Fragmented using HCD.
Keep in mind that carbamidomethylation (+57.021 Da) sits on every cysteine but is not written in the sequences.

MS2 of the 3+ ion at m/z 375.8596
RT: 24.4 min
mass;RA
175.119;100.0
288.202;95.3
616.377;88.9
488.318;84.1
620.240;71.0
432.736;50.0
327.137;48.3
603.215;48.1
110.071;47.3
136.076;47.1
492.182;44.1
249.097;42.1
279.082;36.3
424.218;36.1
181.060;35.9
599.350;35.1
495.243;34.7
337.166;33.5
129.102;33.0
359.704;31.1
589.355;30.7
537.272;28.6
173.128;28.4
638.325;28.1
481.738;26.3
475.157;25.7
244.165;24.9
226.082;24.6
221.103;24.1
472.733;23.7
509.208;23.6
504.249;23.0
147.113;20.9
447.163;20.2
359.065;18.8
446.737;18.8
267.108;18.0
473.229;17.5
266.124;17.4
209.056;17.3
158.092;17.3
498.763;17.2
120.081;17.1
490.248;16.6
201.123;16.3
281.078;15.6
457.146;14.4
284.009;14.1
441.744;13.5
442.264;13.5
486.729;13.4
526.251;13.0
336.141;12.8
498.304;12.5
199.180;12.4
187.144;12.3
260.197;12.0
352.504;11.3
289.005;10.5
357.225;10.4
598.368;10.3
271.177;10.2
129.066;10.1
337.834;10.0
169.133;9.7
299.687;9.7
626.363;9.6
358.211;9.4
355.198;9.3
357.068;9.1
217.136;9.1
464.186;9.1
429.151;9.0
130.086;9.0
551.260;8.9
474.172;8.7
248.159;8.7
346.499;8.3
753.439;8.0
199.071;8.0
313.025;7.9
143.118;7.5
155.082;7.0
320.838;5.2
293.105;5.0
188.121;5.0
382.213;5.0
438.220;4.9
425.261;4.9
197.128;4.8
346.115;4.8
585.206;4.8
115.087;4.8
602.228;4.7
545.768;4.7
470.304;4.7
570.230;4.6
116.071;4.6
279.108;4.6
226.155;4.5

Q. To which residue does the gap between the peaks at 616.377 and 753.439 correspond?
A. The spacing comes out at 137.062. That corresponds to histidine (H), residue mass 137.059.

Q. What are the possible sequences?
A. ENEHQLSLR - 99%

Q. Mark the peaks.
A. y1 = 175.119; y2 = 288.202; y3^2+ = 188.121; y4 = 488.318; y5 = 616.377; y6 = 753.439; y7^2+ = 441.744; y8^2+ = 498.763; y1-NH3 = 158.092; y2-NH3 = 271.177; y3-H2O = 357.225; y3-NH3 = 358.211; y4-H2O = 470.304; y5-H2O = 598.368; y5-NH3 = 599.350; y5-H2O^2+ = 299.687; y7-H2O^2+ = 432.736; y8-NH3^2+ = 490.248; b2-H2O = 226.082; b4-H2O = 492.182; b5-H2O = 620.240; internal QLSL = 442.264; internal NEHQ = 509.208; imm. H = 110.071

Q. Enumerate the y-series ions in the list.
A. y1, y2, y3, y4, y5, y6, y7 and y8.

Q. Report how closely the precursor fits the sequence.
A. From the calculated m/z, 375.8598, an error of -0.4 ppm follows.

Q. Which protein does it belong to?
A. Nucleophosmin (NPM1, P06748), residues 37 to 45.

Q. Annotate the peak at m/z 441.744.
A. At m/z 441.744: y7^2+, corresponding to the last 7 residues (EHQLSLR), charge 2+.